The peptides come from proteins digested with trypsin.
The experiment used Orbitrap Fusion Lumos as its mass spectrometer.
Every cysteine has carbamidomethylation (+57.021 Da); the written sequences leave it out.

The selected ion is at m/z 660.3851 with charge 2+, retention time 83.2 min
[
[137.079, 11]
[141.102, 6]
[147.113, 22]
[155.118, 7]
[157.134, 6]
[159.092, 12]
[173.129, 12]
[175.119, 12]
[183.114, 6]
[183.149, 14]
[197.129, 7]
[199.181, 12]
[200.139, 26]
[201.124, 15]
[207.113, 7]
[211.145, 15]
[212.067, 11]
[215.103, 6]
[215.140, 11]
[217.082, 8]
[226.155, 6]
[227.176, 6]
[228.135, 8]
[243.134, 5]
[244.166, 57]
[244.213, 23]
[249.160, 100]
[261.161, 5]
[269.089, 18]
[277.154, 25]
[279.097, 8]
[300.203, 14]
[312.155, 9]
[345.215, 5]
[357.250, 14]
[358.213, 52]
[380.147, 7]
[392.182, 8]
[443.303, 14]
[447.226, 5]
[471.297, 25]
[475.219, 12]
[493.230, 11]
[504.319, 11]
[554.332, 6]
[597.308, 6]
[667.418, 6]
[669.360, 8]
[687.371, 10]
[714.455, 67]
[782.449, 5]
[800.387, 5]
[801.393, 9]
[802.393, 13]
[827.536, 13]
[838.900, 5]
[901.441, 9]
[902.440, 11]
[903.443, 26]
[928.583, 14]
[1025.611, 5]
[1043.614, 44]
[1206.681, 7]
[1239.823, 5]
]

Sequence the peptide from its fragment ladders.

The 2+ precursor ion, m/z 660.3851, has neutral mass 1318.756 Da.

Series: y; read from: C-terminus; start: water plus a proton (19.018):
y1 147.113: +128.095 = K
y2 244.166: +97.053 = P
y3 357.250: +113.084 = L/I
y4 504.319: +147.069 = F
y6 714.455: +210.136 = a gap, perhaps L/I + P
y7 827.536: +113.081 = L/I
y8 928.583: +101.047 = T
y9 1043.614: +115.031 = D
y10 1206.681: +163.067 = Y
Taking the last y ion from MH+ leaves 113.08 = L/I

The b series is read from the N-terminus and starts from a proton (1.007):
b2 277.154: +276.147 = a gap, perhaps L/I + Y
b3 392.182: +115.028 = D
b4 493.230: +101.048 = T

Combined: LYDTL[210.136]FLPK. These steps give only the mass of each gap. Any L could be I.

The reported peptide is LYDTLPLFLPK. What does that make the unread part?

PL accounts for the 210.136 gap (calc. 210.137).
The peptide's calculated mass is 1318.754 Da.

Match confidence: 99%
Peak identities: [(147.11, "y1"), (183.15, "LP-CO internal"), (197.13, "TL-H2O internal"), (211.15, "LP internal"), (215.14, "TL internal"), (217.08, "DT internal"), (226.16, "y2-H2O"), (244.17, "y2"), (249.16, "a2"), (261.16, "LF internal"), (277.15, "b2"), (279.10, "YD internal"), (357.25, "y3"), (358.21, "PLF internal"), (380.15, "YDT internal"), (392.18, "b3"), (471.30, "LPLF internal"), (475.22, "b4-H2O"), (493.23, "b4"), (504.32, "y4"), (714.46, "y6"), (827.54, "y7"), (928.58, "y8"), (1025.61, "y9-H2O"), (1043.61, "y9"), (1206.68, "y10")]